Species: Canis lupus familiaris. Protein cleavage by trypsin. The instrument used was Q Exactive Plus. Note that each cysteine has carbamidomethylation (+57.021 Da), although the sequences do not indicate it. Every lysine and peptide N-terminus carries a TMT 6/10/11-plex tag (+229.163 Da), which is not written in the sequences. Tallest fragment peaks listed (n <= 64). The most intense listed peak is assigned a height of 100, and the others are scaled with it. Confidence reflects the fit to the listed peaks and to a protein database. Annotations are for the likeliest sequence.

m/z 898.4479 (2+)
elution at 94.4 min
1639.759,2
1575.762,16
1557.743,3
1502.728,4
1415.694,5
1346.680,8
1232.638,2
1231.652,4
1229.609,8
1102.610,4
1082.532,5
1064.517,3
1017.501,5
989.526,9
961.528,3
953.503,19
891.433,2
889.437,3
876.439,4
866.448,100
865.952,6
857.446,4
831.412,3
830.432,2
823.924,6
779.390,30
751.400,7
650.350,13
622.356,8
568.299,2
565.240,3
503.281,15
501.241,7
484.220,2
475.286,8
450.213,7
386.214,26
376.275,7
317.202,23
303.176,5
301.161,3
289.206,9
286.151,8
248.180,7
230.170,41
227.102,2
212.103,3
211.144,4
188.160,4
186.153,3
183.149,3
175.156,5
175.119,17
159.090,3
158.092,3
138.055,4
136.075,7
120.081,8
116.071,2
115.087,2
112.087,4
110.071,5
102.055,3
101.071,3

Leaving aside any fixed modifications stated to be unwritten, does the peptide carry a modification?
Reportable modification: yes; oxidation on M10.

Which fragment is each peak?
y1+: 175.119
y2+: 303.176
y3+: 450.213
y4+: 565.240
y8+: 1017.501
b1+: 317.202
b2+: 503.281
b3+: 650.350
b4+: 779.390
b5+: 876.439
b6+: 989.526
b7+: 1102.610
b8+: 1231.652
b9+: 1346.680
y1-NH3+: 158.092
y2-NH3+: 286.151
y3-CH4SO+: 386.214
y4-CH4SO+: 501.241
y8-CH4SO+: 953.503
y10-CH4SO+: 1229.609
y11-CH4SO+: 1415.694
a1+: 289.206
a2+: 475.286
a3+: 622.356
a4+: 751.400
a6+: 961.528
parent-CH4SO++: 866.448
parent-H2O++: 889.437
int PLLED: 568.299
immonium Q: 101.071
immonium E: 102.055
immonium R-NH3: 112.087
immonium F: 120.081
immonium W: 159.090
intact tag: 230.170

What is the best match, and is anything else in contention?
SWFEPLLEDM[+15.9949]QR
Match confidence: very high

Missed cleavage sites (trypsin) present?
No missed cleavages.